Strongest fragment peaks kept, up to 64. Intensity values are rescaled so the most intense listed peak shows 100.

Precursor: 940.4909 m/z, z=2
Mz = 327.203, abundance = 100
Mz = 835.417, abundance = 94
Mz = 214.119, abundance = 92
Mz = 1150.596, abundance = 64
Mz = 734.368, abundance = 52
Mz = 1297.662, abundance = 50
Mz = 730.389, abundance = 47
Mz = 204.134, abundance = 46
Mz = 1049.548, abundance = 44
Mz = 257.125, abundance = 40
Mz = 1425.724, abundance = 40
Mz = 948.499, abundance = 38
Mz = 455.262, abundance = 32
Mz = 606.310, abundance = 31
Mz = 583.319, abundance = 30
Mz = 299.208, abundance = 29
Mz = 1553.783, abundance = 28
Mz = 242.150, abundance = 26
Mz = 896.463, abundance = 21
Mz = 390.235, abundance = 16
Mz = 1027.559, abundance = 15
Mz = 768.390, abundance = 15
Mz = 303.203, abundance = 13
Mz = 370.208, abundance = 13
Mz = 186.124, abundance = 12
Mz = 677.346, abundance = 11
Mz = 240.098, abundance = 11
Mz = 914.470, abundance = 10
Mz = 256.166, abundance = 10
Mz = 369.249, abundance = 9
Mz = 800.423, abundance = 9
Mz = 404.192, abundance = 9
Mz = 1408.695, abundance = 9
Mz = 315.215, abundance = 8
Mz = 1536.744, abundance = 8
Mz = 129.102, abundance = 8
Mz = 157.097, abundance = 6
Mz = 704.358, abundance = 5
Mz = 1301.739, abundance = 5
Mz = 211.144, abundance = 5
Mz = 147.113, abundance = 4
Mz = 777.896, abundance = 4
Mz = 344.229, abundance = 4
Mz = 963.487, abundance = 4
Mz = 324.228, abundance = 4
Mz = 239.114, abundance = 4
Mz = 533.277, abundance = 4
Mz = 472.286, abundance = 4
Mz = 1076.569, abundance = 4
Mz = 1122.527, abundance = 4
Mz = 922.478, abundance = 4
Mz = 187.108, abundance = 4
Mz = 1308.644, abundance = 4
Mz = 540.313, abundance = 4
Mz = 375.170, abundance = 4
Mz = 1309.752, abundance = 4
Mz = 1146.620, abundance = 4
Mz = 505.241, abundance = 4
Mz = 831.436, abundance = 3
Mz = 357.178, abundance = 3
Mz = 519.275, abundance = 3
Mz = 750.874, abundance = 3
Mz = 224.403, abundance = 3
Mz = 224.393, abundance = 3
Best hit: (+43.01)-GLIQQFTTITGASESVGK (0.99)
Calculated monoisotopic mass: 1878.9687 Da
Cleavages seen: 16 of 17
Protein match: UBX domain-containing protein 7 (UBXN7, O94888)
Protein positions: 15-32
Observed mass: 1878.967 Da
Order taken from the database: G1-L2
Interpreted peaks:
b3 327.203
y9 835.417
b2 214.119
y12 1150.596
y8 734.368
y13 1297.662
b6 730.389
y2 204.134
y11 1049.548
QQ internal 257.125
y14 1425.724
y10 948.499
b4 455.262
y6 606.310
b5 583.319
a3 299.208
y15 1553.783
IQ internal 242.150
y4 390.235
b9-H2O 1027.559
y15-H2O++ 768.390
y3 303.203
IQQ internal 370.208
a2 186.124
y7 677.346
b8-H2O 914.470
QQF internal 404.192
y14-NH3 1408.695
y15-NH3 1536.744
y1-H2O 129.102
VG internal 157.097
y14-H2O++ 704.358
y1 147.113
y2-NH3 187.108
b10 1146.620
QQFT internal 505.241
b7 831.436
y5 519.275

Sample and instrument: The analysed material came from Homo sapiens. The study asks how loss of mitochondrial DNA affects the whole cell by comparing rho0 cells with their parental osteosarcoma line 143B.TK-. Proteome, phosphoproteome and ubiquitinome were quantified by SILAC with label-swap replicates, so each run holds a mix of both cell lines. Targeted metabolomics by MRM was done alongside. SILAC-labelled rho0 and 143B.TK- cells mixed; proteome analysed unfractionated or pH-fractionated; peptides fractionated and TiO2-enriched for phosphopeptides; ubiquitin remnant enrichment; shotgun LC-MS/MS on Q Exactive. Conditions of this sample: material: cells; strain: 143B.TK- and its rho0 derivative (mixed); method: SILAC labelling, Q Exactive; silac mix: rho0 cells versus parental 143B.TK- cells. The protease used was trypsin. The experiment used HCD for fragmentation.